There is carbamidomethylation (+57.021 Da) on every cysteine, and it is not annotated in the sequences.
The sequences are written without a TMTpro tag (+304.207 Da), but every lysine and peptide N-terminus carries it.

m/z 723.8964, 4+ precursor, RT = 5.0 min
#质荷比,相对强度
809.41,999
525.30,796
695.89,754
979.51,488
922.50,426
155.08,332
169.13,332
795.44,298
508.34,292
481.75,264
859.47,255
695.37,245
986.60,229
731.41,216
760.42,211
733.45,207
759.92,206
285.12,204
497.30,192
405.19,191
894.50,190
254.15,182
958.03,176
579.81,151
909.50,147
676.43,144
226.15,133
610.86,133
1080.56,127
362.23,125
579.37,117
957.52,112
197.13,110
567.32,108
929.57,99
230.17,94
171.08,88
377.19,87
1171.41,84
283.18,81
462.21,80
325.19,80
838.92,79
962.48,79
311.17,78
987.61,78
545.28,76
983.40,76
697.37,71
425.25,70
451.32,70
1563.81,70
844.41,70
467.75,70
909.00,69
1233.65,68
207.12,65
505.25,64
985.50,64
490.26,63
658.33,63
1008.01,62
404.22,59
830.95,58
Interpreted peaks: 809.41 b5 | 525.30 b2 | 695.89 y12²⁺ | 979.51 b7 | 922.50 b6 | 155.08 internal GP | 169.13 internal PV-CO | 795.44 y15²⁺ | 508.34 y2 | 859.47 y17²⁺ | 695.37 b4 | 986.60 y8 | 731.41 y13²⁺ | 760.42 y14²⁺ M+1 | 733.45 y5 | 759.92 y14²⁺ | 285.12 internal P[Oxidation]GN | 497.30 a2 | 405.19 internal P[Oxidation]GPH | 894.50 a6 | 254.15 internal GPV | 958.03 y19²⁺ M+1 | 909.50 y18²⁺ M+1 | 676.43 y4 | 610.86 y10²⁺ | 1080.56 b21²⁺ | 362.23 b1 | 579.37 y3 | 957.52 y19²⁺ | 197.13 internal PV | 929.57 y7 | 171.08 internal P[Oxidation]G | 462.21 internal P[Oxidation]GPHG | 325.19 internal PVGA | 962.48 b7-NH3 | 311.17 internal GPVG | 545.28 internal PHGPVG | 451.32 y1 | 909.00 y18²⁺ | 830.95 y16²⁺
Top hit: GYP[Oxidation]GNIGPVGAAGAP[Oxidation]GPHGPVGPAGK
Confidence in the match: 0.70
Alternative assignments: none
Neutral mass: 2891.556 Da

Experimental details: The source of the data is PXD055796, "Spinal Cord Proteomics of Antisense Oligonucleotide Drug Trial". Biological source: Homo sapiens. Post-mortem spinal cord tissue from C9orf72 ALS patients treated with the antisense oligonucleotide BIIB078, untreated C9orf72 ALS cases and controls was profiled by global proteomics to assess target engagement and proteome changes. Samples were TMT-multiplexed in two batches, each fractionated offline by high-pH reversed-phase chromatography. The sample: run type: fraction series; material: spinal cord tissue; extract: high-pH reversed-phase peptide fraction; fraction: 06. Digestion of the proteins employed trypsin. The measurements used Orbitrap Astral as the mass spectrometer and HCD for fragmentation.